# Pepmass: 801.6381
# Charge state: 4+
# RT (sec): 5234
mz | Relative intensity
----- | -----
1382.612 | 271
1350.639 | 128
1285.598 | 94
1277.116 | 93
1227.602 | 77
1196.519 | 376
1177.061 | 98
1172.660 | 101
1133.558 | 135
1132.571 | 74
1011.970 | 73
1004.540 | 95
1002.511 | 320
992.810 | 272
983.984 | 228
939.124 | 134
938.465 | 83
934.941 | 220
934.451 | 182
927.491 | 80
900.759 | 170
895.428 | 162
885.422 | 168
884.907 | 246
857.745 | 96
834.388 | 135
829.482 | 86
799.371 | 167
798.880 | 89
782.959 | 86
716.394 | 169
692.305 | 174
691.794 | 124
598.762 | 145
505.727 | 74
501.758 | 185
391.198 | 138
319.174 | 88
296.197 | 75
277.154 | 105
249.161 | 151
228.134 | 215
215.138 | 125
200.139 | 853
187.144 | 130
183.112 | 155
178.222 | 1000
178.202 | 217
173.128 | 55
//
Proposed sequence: NIYLMDTSGK(+114.04)VVTATLWGEDADKFDGSR
Probability correct: 99%
Mods: a diglycine remnant of ubiquitin on K10; Elemental formula: C139H215N37O48S; Monoisotopic mass: 3202.5241 Da; Precursor error: -0.2 ppm; Matched intensity: 55%; Bonds covered: 16 of 27; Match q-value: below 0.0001; From protein: Replication protein A 70 kDa DNA-binding subunit (RPA1, P27694); Residues: 345-372; Protein's organism: Homo sapiens; Stretches of unproven order: N1-I2, M5-D6, G9-K10, T15-L16, G18-E19, A21-D25, G26-R28
Annotation: 187.144 = internal TL-CO, 200.139 = a2, 215.138 = internal TL, 228.134 = b2, 249.161 = internal IY-CO, 277.154 = internal IY, 319.174 = y3, 391.198 = b3, 505.727 = y9++, 598.762 = y11++, 691.794 = y12++, 798.880 = y14++, 834.388 = y15++, 884.907 = y16++, 895.428 = y8, 900.759 = y24+++, 934.451 = y17++, 938.465 = y25+++, 983.984 = y18++, 992.810 = y26+++, 1133.558 = y20++, 1177.061 = y21++, 1196.519 = y11, 1227.602 = y22++, 1350.639 = y24++, 1382.612 = y12

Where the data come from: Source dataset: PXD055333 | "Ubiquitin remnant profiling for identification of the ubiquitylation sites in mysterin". The sample analysed here came from Homo sapiens. The sample: strain: HEK293T; material: cells; genotype: mysterin RING finger mutant (H4014N) overexpression; extract: K-ε-GG ubiquitin remnant peptide enrichment. Digestion of the proteins employed trypsin. Fragmentation was carried out by HCD, with Orbitrap Fusion Lumos as the instrument.